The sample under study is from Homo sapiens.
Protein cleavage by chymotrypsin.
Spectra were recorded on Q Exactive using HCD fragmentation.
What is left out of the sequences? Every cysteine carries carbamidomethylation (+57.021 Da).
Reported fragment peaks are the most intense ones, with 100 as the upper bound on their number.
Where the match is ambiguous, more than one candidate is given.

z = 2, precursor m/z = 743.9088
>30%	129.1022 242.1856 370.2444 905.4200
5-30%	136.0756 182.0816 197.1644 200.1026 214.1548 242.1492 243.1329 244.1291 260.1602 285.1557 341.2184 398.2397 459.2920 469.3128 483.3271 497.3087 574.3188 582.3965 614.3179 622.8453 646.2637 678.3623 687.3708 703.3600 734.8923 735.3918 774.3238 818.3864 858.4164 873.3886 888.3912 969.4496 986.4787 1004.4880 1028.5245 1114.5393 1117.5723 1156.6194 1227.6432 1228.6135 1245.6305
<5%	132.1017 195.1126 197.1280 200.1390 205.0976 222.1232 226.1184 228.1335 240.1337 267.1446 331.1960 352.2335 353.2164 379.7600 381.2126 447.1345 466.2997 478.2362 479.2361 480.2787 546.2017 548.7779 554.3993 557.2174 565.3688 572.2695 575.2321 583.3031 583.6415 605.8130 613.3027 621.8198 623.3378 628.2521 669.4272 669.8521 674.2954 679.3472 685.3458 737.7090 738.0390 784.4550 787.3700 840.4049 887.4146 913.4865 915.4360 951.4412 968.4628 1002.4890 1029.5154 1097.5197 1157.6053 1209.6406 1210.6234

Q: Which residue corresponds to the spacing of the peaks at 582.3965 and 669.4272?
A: The distance between the peaks is 87.0307, which fits the residue mass of serine (S), 87.0320.

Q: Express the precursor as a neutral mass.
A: 1485.803 Da = 2 × (m/z − 1.00728).

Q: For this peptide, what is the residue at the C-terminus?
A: Leucine or isoleucine [L/I].

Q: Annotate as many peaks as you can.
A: 132.1017 -> y1+ +L; 260.1602 -> y2+ +Q; 331.1960 -> y3+ +A; 459.2920 -> y4+ +K; 574.3188 -> y5+ +D; 703.3600 -> y6+ +E; 818.3864 -> y7+ +D; 905.4200 -> y8+ +S; 1004.4880 -> y9+ +V; 1117.5723 -> y10+ +L; 1245.6305 -> y11+ +Q; 687.3708 -> y12++ +K; 242.1856 -> b2+ +IK; 370.2444 -> b3+ +Q; 483.3271 -> b4+ +L; 582.3965 -> b5+ +V; 669.4272 -> b6+ +S; 784.4550 -> b7+ +D; 1028.5245 -> b9+ +ED; 1156.6194 -> b10+ +K; 678.3623 -> b12++ +AQ; 242.1492 -> y2-H2O+; 243.1329 -> y2-NH3+; 685.3458 -> y6-H2O+; 887.4146 -> y8-H2O+; 888.3912 -> y8-NH3+; 986.4787 -> y9-H2O+; 1228.6135 -> y11-NH3+; 614.3179 -> y11-H2O++; 352.2335 -> b3-H2O+; 353.2164 -> b3-NH3+; 466.2997 -> b4-NH3+; 565.3688 -> b5-NH3+; 1209.6406 -> b11-H2O+; 1210.6234 -> b11-NH3+; 605.8130 -> b11-NH3++; 669.8521 -> b12-NH3++; 554.3993 -> a5+; 735.3918 -> precursor-NH3++; 200.1026 -> AQ internal; 200.1390 -> KA internal; 244.1291 -> DK internal; 341.2184 -> QLV internal; 447.1345 -> SDED internal; 469.3128 -> KQLV internal

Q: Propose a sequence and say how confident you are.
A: IKQLVSDEDKAQL (99%)

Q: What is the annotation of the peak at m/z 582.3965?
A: The peak at m/z 582.3965 is b5+: the first 5 residues (IKQLV), charge 1+.

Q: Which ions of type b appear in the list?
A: b2, b3, b4, b5, b6, b7, b9, b10 and b12.

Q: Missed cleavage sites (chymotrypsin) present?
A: 1, on the C-terminal side of L4.

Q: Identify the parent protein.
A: Large ribosomal subunit protein uL3m (MRPL3, P09001), residues 61 to 73.